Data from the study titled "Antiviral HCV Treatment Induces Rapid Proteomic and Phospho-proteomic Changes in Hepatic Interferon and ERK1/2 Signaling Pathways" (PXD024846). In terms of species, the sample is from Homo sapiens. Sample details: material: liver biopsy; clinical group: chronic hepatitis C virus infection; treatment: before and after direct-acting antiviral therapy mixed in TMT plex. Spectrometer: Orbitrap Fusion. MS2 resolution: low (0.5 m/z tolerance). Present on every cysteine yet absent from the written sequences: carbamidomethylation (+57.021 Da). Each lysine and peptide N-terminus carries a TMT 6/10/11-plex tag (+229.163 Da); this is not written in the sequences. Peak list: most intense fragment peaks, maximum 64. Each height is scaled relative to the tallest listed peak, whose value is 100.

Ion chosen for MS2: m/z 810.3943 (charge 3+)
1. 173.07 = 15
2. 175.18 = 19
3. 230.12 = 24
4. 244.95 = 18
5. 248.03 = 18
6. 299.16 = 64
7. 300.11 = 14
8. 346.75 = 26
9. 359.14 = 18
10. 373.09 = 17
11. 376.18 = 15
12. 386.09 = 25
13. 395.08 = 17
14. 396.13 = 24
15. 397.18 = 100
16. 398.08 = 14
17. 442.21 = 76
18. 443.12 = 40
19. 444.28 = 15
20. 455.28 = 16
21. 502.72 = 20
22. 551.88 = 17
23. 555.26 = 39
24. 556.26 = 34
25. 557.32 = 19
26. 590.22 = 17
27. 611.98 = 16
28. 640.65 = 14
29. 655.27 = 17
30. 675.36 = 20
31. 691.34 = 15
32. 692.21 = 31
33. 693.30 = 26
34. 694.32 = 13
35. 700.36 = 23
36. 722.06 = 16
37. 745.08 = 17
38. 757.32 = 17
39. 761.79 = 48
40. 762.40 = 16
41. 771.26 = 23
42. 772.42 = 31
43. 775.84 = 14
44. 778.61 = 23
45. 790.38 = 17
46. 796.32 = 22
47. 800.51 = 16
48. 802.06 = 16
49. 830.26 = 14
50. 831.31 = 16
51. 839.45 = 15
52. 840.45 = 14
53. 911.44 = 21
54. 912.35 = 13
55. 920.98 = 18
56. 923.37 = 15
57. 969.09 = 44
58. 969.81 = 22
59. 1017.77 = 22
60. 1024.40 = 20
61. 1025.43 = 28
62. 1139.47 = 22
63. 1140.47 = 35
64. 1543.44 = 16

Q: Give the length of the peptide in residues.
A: 20 residues in total.

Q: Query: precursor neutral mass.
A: The neutral mass is 2428.161 Da, from (m/z − 1.00728) × 3.

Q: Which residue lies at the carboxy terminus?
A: Arginine, symbol R.

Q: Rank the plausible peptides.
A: S(ph)PPPTVDESADNAFHLGPLR
Est. probability: 98%
Could also be: n/a

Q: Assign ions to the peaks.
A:
397.18	b1
442.21	y4
555.26	y5
692.21	y6
346.75	y6^2
396.13	b2-H3PO4
771.26	y14^2 or b5-H2O
1139.47	y10
796.32	b13^2
675.36	y6-NH3
1024.40	y9
175.18	y1
590.22	b4-H3PO4
790.38	b6-H3PO4
762.40	y14-H2O^2
839.45	y7
691.34	b5-H3PO4
398.08	b1 iso1

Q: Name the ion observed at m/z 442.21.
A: The ion at m/z 442.21 is y4, corresponding to the last 4 residues (GPLR), charge 1+.

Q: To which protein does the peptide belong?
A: DDB1- and CUL4-associated factor 5 (DCAF5, Q96JK2), residues 468 to 487.